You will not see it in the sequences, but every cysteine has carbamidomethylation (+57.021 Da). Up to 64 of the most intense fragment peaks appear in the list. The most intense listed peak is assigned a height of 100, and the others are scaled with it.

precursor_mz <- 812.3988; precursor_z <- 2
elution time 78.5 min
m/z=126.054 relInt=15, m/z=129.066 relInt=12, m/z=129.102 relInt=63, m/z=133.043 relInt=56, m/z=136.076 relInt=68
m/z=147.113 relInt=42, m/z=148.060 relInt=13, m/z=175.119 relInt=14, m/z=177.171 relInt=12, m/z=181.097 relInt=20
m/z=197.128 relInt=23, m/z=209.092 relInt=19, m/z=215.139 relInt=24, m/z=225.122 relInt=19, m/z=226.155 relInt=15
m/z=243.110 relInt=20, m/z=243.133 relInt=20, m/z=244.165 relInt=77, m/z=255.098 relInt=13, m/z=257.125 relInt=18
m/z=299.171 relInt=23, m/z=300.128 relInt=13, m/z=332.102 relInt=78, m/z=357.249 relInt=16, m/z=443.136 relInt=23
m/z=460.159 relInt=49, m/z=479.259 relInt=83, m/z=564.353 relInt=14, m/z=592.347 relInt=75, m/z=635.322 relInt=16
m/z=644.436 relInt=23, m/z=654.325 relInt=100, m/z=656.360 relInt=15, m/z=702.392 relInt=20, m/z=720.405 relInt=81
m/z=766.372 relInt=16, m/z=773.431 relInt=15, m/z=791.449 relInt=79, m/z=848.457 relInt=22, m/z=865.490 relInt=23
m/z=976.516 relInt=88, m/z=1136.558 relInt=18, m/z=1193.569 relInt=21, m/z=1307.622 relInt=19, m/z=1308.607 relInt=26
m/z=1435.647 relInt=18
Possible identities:
  EIVHIQAGQCGNQIG 0.50
  EIVHLQAGQCGNQIG 0.50
Fragment matches, assuming the first:
- AG internal, 129.07
- imm. C(cam), 133.04
- a_2, 215.14
- b_2-H2O, 225.12
- NQ internal, 243.11
- b_2, 243.13
- QAG internal, 257.13
- y_3-H2O, 299.17
- GNQ internal, 300.13
- CGN internal, 332.10
- QCGN internal, 460.16
- b_4, 479.26
- a_5, 564.35
- b_5, 592.35
- b_6-H2O, 702.39
- b_6, 720.41
- b_14-NH3^2, 766.37
- b_7-H2O, 773.43
- b_7, 791.45
- b_8, 848.46
- b_9, 976.52
- b_10, 1136.56
- b_11, 1193.57
- b_12, 1307.62
- b_13, 1435.65

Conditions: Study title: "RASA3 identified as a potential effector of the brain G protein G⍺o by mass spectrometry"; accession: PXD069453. Biological source: Mus musculus. Whole brain lysate pretreated with GDP or GTPγS; anti-Gαo or control IgG crosslinked-bead IP; short SDS-PAGE gel plug, in-gel trypsin digestion; nanoACQUITY UPLC C18, Q Exactive Plus DDA HCD. Experimental condition: material: whole brain lysate immunoprecipitate; treatment: anti-Gαo IP, GDP; dose: 100 µM nucleotide; extract: gel plug in-gel tryptic digest. The digesting enzyme was trypsin. The instrument in this experiment was Q Exactive Plus.